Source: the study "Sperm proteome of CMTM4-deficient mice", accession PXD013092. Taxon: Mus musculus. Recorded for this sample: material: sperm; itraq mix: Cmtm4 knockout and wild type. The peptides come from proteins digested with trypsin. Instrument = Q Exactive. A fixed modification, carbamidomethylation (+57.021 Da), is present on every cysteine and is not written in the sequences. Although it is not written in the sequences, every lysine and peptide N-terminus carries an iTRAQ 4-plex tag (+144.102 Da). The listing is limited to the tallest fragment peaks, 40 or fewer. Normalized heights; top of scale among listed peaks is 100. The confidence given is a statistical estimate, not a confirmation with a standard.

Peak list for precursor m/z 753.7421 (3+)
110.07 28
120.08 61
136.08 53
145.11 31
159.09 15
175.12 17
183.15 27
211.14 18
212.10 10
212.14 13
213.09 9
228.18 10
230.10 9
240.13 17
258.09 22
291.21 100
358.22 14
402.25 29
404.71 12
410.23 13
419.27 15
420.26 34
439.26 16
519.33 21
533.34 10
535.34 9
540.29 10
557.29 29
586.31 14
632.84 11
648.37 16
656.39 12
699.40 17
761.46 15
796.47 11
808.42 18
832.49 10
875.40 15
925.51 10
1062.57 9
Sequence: QHFPATPLLDYALEVEK, good
Monoisotopic mass: 2258.2191 Da; Error: -6.4 ppm; Matched intensity: 68%; Backbone bonds with an ion: 9 of 16; Protein: ATP-citrate synthase (Acly, Q91V92); Protein's organism: Mus musculus; Precursor neutral mass: 2258.204 Da
Fragment assignments: 291.21 = y_1 | 420.26 = y_2 | 519.33 = y_3 | 648.37 = y_4 | 761.46 = y_5 | 832.49 = y_6 | 925.51 = y_15^2+ | 410.23 = b_2 | 557.29 = b_3 | 632.84 = b_10^2+ | 402.25 = y_2-18 | 808.42 = b_6-18 | 404.71 = b_6-18^2+ | 183.15 = int. PL-28 | 211.14 = int. PL | 439.26 = int. PLLD | 110.07 = imm. H | 120.08 = imm. F | 136.08 = imm. Y | 145.11 = tag ion